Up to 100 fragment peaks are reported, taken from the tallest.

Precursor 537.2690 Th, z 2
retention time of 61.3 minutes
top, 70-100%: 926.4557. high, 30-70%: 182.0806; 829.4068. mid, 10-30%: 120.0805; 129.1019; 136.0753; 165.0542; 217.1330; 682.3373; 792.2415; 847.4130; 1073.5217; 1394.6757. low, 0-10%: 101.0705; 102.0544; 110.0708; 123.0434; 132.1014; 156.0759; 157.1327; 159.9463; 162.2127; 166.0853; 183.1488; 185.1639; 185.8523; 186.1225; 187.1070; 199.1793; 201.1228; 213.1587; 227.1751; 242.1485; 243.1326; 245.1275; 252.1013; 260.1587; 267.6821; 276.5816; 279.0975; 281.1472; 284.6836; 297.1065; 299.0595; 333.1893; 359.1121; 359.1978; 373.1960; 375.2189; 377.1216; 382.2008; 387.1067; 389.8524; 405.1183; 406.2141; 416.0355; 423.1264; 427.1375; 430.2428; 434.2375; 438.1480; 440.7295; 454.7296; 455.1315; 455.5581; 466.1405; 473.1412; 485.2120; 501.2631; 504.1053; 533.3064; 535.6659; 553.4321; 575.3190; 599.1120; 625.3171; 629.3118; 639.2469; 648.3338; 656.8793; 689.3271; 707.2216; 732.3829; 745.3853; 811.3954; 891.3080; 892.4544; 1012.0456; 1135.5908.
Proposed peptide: FPFNTSVVY
Estimated confidence: 95%
Other contenders: none found
Modifications: none; Molecular formula: C53H72N10O14; Matched intensity: 52%; Bond coverage: 5 of 8; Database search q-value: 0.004; Observed mass: 1072.523 Da; Order taken from the database: N4-V7
Peaks accounted for:
ion	m/z
y1+	182.0806
y2+	281.1472
y6+	682.3373
y7+	829.4068
y8+	926.4557
b2+	245.1275
b8+	892.4544
y7-H2O+	811.3954
a2+	217.1330
precursor+	1073.5217
internal SV	187.1070
immonium F	120.0805
immonium Y	136.0753

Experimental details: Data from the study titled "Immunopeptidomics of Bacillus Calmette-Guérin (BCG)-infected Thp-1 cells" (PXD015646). Digestion enzyme: none used. Acquisition instrument: Orbitrap Fusion Lumos.